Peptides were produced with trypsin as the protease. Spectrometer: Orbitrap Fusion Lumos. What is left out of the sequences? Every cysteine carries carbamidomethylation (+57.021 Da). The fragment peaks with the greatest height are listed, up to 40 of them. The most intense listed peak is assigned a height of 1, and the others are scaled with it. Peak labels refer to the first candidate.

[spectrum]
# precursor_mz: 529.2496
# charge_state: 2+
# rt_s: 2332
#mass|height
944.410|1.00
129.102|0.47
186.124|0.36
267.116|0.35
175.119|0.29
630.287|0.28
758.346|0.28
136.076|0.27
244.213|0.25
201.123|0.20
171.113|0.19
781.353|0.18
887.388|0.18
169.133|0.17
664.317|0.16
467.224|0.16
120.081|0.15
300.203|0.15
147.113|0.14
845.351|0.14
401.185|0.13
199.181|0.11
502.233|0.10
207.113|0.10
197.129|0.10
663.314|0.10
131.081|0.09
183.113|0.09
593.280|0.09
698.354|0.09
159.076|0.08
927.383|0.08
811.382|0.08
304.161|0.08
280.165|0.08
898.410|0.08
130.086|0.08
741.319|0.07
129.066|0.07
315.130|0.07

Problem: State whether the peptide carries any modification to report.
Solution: Modifications to report: none.

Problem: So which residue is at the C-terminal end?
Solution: R, that is, arginine.

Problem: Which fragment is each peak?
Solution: y7 at 944.41, y1 at 175.12, y4 at 630.29, y5 at 758.35, imm(Y) at 136.08, b2 at 171.11, y6 at 887.39, y3 at 467.22, y7-NH3 at 927.38, y2 at 304.16, y5-NH3 at 741.32, int. GEQ at 315.13

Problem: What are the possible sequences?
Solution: IGEQYYER - 0.99

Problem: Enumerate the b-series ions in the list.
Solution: b2.